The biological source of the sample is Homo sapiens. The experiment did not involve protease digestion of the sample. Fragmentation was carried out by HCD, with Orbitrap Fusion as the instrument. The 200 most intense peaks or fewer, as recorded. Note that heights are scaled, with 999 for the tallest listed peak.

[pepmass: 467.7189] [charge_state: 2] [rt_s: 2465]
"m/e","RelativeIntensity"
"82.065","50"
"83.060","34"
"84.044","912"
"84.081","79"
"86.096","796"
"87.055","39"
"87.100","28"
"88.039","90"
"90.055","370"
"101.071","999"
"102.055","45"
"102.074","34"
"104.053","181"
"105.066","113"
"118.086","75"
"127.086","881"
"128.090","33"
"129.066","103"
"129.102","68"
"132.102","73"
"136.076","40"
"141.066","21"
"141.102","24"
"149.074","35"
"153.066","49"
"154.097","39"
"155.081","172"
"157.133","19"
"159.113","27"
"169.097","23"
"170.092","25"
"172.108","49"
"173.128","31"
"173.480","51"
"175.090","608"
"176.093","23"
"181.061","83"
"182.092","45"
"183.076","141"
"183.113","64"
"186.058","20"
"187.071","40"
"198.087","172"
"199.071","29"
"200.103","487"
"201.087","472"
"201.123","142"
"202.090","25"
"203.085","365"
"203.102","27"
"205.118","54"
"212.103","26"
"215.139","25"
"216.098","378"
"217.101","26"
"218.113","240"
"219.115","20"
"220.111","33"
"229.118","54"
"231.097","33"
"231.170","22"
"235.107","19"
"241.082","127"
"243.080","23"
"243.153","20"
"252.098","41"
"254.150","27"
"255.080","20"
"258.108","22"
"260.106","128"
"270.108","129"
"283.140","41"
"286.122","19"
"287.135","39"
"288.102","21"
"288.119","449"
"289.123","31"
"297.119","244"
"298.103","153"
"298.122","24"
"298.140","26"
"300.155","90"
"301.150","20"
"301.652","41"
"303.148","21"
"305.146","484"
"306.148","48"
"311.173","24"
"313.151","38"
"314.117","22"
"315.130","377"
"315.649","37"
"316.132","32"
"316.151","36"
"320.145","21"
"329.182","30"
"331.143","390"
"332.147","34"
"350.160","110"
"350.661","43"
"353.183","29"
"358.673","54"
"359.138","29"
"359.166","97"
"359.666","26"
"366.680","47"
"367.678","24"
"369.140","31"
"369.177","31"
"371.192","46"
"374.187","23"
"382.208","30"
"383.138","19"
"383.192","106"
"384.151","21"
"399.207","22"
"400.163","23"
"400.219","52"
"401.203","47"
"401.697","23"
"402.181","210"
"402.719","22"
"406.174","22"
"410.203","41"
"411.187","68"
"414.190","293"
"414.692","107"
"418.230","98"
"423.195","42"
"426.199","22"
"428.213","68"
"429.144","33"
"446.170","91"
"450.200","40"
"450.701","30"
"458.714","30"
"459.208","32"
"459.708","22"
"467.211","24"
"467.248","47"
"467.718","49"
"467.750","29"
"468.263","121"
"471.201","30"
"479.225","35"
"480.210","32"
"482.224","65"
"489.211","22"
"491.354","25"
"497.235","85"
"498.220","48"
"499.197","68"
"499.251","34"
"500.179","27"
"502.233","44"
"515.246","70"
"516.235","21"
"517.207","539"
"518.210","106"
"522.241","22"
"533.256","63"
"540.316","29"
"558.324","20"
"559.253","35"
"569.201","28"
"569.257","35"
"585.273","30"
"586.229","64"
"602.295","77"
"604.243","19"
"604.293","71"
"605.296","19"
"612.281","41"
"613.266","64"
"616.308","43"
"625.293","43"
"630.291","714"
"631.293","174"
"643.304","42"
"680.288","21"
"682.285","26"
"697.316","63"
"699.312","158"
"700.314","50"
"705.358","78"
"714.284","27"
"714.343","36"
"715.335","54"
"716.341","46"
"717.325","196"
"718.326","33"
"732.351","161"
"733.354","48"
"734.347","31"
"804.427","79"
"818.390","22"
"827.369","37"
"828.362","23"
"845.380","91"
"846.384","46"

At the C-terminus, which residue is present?
A (alanine).

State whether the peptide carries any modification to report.
No.

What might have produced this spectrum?
AMQADISQA
Est. probability: 99%

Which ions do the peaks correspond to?
90.06 y1, 218.11 y2, 305.15 y3, 418.23 y4, 533.26 y5, 604.29 y6, 732.35 y7, 203.09 b2, 331.14 b3, 402.18 b4, 517.21 b5, 630.29 b6, 717.33 b7, 845.38 b8, 200.10 y2-18, 201.09 y2-17, 287.14 y3-18, 288.12 y3-17, 400.22 y4-18, 401.20 y4-17, 515.25 y5-18, 516.24 y5-17, 714.34 y7-18, 314.12 b3-17, 499.20 b5-18, 500.18 b5-17, 612.28 b6-18, 613.27 b6-17, 699.31 b7-18, 827.37 b8-18, 828.36 b8-17, 175.09 a2, 303.15 a3, 374.19 a4, 489.21 a5, 602.30 a6, 458.71 prec-18^2, 459.21 prec-17^2, 467.72 prec^2, 173.13 int(IS-28), 183.11 int(IS-18), 187.07 int(AD), 198.09 int(SQ-18), 201.12 int(IS), 216.10 int(SQ), 229.12 int(DI), 260.11 int(MQ), 298.14 int(DIS-18), 300.16 int(ADI), 311.17 int(ISQ-18), 315.13 int(QAD), 316.15 int(DIS), 329.18 int(ISQ), 428.21 int(QADI), 446.17 int(MQAD), 84.04 imm. Q-17, 86.10 imm. L/I, 88.04 imm. D, 101.07 imm. Q, 104.05 imm. M, 87.10 imm. L/I M+1, 102.07 imm. Q M+1, 176.09 a2 M+1, 202.09 y2-17 M+1, 217.10 int(SQ) M+1, 219.12 y2 M+1, 289.12 y3-17 M+1, 306.15 y3 M+1, 316.13 int(QAD) M+1, 332.15 b3 M+1, 459.71 prec-17^2 M+1, 518.21 b5 M+1, 605.30 y6 M+1, 631.29 b6 M+1, 700.31 b7-18 M+1, 718.33 b7 M+1, 733.35 y7 M+1, 846.38 b8 M+1

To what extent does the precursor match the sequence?
The theoretical m/z is 467.7186, which gives an error of +0.7 ppm.